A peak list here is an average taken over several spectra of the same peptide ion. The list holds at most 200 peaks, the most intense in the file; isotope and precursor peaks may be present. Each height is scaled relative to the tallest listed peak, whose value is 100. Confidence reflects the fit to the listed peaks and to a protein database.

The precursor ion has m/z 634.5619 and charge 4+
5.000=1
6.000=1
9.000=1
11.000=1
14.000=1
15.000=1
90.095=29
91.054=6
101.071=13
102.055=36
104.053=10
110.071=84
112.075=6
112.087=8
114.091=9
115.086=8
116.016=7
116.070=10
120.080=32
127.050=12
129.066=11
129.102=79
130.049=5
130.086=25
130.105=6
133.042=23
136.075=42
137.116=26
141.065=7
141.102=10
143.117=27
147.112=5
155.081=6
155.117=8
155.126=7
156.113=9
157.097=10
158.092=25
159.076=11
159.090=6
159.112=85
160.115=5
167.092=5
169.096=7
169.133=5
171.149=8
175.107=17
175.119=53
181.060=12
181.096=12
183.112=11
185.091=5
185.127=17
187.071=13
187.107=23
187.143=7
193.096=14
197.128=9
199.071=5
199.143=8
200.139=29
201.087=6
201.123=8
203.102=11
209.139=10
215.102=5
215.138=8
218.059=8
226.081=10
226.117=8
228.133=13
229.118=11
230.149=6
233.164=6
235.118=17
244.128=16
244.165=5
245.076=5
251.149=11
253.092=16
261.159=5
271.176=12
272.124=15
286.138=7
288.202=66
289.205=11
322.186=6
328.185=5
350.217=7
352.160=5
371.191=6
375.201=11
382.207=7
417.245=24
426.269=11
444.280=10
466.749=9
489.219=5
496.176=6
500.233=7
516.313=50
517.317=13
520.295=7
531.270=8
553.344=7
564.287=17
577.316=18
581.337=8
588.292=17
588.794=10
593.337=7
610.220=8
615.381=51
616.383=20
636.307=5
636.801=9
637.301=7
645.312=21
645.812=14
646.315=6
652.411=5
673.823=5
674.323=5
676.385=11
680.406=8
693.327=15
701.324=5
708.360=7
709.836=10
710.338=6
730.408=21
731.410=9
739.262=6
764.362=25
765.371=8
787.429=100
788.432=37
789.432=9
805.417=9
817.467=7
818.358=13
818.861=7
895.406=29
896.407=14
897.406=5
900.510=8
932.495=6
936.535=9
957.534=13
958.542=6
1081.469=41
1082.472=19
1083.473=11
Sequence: TTKLHVHDENNEC[Carbamidomethyl]GIGDVVEIR
Probability: 0.99
Mods: carbamidomethylation on C13 | Monoisotopic mass: 2534.2183 Da | Explained intensity: 46% | Source protein: Small ribosomal subunit protein uS17 (rpsQ, P0AG63) | Residues: 41-62 | Species: Escherichia coli | Residues the ladder does not order: K3-L4
Interpreted peaks:
787.429	y7
110.071	imm H
288.202	y2
175.119	y1
615.381	y5
516.313	y4
788.432	y7 M+1
102.055	imm E
158.092	y1-NH3
417.245	y3
133.042	imm C(cam)
645.312	b11++
730.408	y6
616.383	y5 M+1
175.107	a2
588.292	b10++
272.124	int(GDV)
645.812	b11++ M+1
957.534	y9
228.133	int(GIG)
517.317	y4 M+1
818.358	b14++
271.176	y2-NH3
203.102	b2
289.205	y2 M+1
426.269	b4-H2O
157.097	b3-H2O++
444.280	b4
588.794	b10++ M+1
709.836	b12++
636.801	b11-NH3++
466.749	b8++
731.410	y6 M+1
789.432	y7 M+2
581.337	b5
680.406	b6
900.510	y8
531.270	b9++
112.087	imm R-NH3
817.467	b7
286.138	int(IGD)
350.217	int(LHV)
818.861	b14++ M+1
637.301	b11-NH3++ M+1
553.344	a5
371.191	int(GDVV)
496.176	int(HDEN)
710.338	b12++ M+1
932.495	b8
958.542	y9 M+1
646.315	b11++ M+2
352.160	int(VHD)
489.219	int(HVHD)
328.185	int(VVE)
701.324	b12-NH3++
185.091	b2-H2O
652.411	a6
636.307	b11-H2O++

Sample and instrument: Organism(s): Escherichia coli. Fragmentation | HCD.